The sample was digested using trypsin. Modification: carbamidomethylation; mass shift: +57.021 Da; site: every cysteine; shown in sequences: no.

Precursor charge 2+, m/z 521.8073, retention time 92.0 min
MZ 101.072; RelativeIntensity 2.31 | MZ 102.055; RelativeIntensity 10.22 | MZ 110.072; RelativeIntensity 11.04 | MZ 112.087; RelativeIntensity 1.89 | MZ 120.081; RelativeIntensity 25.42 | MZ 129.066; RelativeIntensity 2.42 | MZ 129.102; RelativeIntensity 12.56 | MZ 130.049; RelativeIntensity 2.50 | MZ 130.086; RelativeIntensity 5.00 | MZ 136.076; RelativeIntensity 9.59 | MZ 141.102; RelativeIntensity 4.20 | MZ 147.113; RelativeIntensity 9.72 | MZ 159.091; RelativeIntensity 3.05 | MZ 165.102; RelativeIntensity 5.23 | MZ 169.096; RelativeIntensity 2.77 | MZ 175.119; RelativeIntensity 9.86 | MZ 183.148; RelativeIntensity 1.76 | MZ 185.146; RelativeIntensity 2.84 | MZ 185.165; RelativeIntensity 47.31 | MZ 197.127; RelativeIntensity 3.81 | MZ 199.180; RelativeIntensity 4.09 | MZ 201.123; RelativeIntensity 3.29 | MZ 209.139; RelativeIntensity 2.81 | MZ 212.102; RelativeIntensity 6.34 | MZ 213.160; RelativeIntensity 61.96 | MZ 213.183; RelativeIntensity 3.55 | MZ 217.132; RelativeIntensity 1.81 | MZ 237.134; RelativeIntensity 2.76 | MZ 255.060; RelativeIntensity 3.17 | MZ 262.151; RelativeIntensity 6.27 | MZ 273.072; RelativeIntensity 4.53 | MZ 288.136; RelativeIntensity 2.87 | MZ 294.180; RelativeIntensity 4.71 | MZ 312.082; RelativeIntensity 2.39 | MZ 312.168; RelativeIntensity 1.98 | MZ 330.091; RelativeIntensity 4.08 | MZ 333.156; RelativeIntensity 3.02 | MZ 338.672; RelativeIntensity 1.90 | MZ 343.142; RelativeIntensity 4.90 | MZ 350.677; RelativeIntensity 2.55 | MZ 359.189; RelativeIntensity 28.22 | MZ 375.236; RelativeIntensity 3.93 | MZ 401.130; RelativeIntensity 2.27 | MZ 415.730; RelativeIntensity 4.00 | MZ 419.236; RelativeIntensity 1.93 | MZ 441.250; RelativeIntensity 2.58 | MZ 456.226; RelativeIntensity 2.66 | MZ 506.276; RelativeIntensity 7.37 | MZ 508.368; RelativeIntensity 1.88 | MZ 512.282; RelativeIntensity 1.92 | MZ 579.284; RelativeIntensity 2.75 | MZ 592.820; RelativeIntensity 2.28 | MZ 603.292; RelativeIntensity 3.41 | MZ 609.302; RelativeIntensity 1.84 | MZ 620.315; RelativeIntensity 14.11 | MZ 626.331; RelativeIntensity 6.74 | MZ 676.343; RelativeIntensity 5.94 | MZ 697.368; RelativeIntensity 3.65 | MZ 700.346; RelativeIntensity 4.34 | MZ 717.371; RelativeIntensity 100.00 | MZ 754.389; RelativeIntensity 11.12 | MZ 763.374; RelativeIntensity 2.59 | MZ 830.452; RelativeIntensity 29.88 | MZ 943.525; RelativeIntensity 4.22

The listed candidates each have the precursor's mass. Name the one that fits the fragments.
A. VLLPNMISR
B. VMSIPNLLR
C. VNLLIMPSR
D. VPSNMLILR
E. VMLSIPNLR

Option A. Matched b and y ions stand at 10 for A, 2 for B, 3 for C, 3 for D and 2 for E.

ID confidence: 99%
Peak annotations:
175.119  y1
262.151  y2
375.236  y3
506.276  y4
620.315  y5
717.371  y6
359.189  y6^2+
830.452  y7
415.730  y7^2+
213.160  b2
603.292  y5-NH3
700.346  y6-NH3
350.677  y6-NH3^2+
185.165  a2
201.123  IS internal
212.102  PN internal
343.142  PNM internal
456.226  LPNM internal
112.087  imm. R-NH3